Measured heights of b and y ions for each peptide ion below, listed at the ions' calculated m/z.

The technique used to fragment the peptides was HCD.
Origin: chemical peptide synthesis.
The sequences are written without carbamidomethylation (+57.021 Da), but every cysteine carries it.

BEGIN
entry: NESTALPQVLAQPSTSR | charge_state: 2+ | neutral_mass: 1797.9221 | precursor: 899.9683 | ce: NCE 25
1) '175.119','5' y1
2) '244.093','9' b2
3) '262.151','2' y2
4) '331.125','2' b3
5) '503.210','10' b5
6) '547.283','23' y5
7) '592.325','8' y11++
8) '616.294','16' b6
9) '648.867','3' y12++
10) '675.342','6' y6
11) '746.379','9' y7
12) '778.426','2' y15++
13) '859.463','11' y8
14) '940.473','4' b9
15) '958.532','14' y9
16) '1086.590','3' y10
17) '1183.643','100' y11
18) '1252.653','4' b12
19) '1296.727','11' y12
20) '1367.764','4' y13
END

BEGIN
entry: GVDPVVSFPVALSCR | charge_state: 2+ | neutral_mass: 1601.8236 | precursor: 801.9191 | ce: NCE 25
1) '157.097','5' b2
2) '175.119','1' y1
3) '272.124','8' b3
4) '335.150','2' y2
5) '369.177','10' b4
6) '401.716','1' y7++
7) '422.182','12' y3
8) '468.245','22' b5
9) '475.250','1' y8++
10) '535.266','6' y4
11) '567.314','34' b6
12) '606.303','7' y5
13) '617.834','1' y11++
14) '654.346','13' b7
15) '666.361','70' y12++
16) '705.371','2' y6
17) '723.874','11' y13++
18) '773.408','1' y14++
19) '801.414','19' b8
20) '802.424','100' y7
21) '898.467','1' b9
22) '949.492','29' y8
23) '997.535','1' b10
24) '1036.524','81' y9
25) '1068.572','1' b11
26) '1135.593','35' y10
27) '1181.656','1' b12
28) '1234.661','5' y11
29) '1268.688','1' b13
30) '1331.714','7' y12
31) '1446.741','1' y13
END

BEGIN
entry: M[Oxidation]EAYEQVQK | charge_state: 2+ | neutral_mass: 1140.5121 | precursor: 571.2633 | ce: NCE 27
1) '147.113','26' y1
2) '275.171','34' y2
3) '277.085','79' b2
4) '348.122','70' b3
5) '374.240','21' y3
6) '397.706','3' y6++
7) '433.224','2' y7++
8) '497.746','1' y8++
9) '502.298','26' y4
10) '511.186','12' b4
11) '631.341','44' y5
12) '640.228','9' b5
13) '768.287','10' b6
14) '794.404','91' y6
15) '865.441','100' y7
16) '867.355','15' b7
17) '994.484','15' y8
END

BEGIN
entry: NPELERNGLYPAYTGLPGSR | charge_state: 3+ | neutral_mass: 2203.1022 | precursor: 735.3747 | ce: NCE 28
1) '175.119','5' y1
2) '208.616','2' y4++
3) '212.103','5' b2
4) '341.146','6' b3
5) '416.225','44' y4
6) '454.230','1' b4
7) '455.723','20' b8++
8) '509.769','66' y10++
9) '512.265','16' b9++
10) '529.309','6' y5
11) '586.331','51' y6
12) '591.301','19' y11++
13) '593.796','15' b10++
14) '642.323','10' b11++
15) '677.841','8' b12++
16) '687.378','57' y7
17) '739.373','2' b6
18) '759.373','2' b13++
19) '809.897','2' b14++
20) '811.426','2' y15++
21) '850.442','55' y8
22) '875.947','9' y16++
23) '910.438','18' b8
24) '921.479','28' y9
25) '932.489','12' y17++
26) '997.010','6' y18++
27) '1018.532','100' y10
28) '1023.522','58' b9
29) '1181.595','7' y11
30) '1186.585','78' b10
31) '1354.675','6' b12
END

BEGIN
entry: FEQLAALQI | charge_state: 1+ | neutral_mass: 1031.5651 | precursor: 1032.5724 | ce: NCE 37
1) '132.102','2' y1
2) '260.160','6' y2
3) '277.118','78' b2
4) '405.177','100' b3
5) '518.261','14' b4
6) '589.298','14' b5
7) '660.335','6' b6
END